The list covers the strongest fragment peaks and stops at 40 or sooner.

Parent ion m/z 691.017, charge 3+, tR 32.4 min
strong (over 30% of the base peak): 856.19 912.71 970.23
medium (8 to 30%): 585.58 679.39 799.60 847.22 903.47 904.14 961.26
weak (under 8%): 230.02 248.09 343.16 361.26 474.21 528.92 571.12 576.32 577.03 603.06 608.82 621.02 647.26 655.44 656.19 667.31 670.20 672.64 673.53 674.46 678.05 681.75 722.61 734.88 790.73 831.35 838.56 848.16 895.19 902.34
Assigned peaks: [(248.09, "y_2 +DN"), (361.26, "y_3 +L"), (474.21, "y_4 +I"), (831.35, "y_7 +NNE"), (902.34, "y_8 +A"), (585.58, "b_10^2"), (678.05, "b_12^2 +AN"), (734.88, "b_13^2 +N"), (799.60, "b_14^2 +E"), (856.19, "b_15^2 +I"), (912.71, "b_16^2 +L"), (970.23, "b_17^2 +D"), (667.31, "b_6-H2O"), (576.32, "b_10-H2O^2"), (847.22, "b_15-H2O^2"), (903.47, "b_16-H2O^2"), (961.26, "b_17-H2O^2")]
Top hit: EKQDLAKENLANNEILDN
How sure: 99%
Other candidates: none found
Formula: C86H143N25O34; Calculated mass: 2070.0229 Da; Share of listed intensity explained: 78%; Bonds covered: 8 of 17; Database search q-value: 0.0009; From protein: Uncharacterized protein YKL063C (YKL063C, P35725); Order taken from the database: E1-L10

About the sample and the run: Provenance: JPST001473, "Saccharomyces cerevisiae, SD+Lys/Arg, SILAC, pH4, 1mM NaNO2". Derived from Saccharomyces cerevisiae. Sample conditions: material: whole cells; medium: SD medium pH 4.0 with arginine and lysine; time: 1 h; extract: SDS-PAGE gel slice, trypsin digest; silac mix: light untreated control and heavy 1 mM NaNO2. Cleaved with trypsin. MS2 spectra: CID, acquired on LTQ Orbitrap. Fragment masses are of low resolution, good to about 0.5 m/z.